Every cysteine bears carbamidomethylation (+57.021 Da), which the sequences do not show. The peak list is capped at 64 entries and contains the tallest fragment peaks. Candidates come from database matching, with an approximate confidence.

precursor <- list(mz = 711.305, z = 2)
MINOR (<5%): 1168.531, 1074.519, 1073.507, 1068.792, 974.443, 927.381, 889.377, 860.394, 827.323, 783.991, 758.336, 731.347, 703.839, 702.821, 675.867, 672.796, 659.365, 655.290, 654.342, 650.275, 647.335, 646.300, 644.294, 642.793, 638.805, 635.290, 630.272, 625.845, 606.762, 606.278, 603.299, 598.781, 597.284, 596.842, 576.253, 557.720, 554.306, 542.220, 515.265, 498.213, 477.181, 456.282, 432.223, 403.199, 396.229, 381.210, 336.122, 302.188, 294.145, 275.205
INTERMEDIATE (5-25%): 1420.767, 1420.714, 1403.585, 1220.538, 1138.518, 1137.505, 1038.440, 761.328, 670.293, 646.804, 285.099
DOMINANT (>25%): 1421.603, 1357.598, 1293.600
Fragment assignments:
432.223: y4
1038.440: y9
1137.505: y10
285.099: b2
498.213: b4
597.284: b5
646.300: y6-CH4SO
761.328: y7-CH4SO
860.394: y8-CH4SO
974.443: y9-CH4SO
1073.507: y10-CH4SO
1220.538: y11-CH4SO
1421.603: parent
1074.519: y10-CH4SO M+1
1138.518: y10 M+1
Sequences that fit:
- HM(ox)VNVDM(ox)MMGPK (confidence 50%)
- HM(ox)VNVDMM(ox)MGPK (confidence 35%)
- something unlisted (confidence 15%)
Too few site-determining ions to place the modification firmly.

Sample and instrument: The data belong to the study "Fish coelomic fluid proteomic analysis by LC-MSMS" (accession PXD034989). Protease used: trypsin. The mass spectrometer used for acquisition was timsTOF Pro.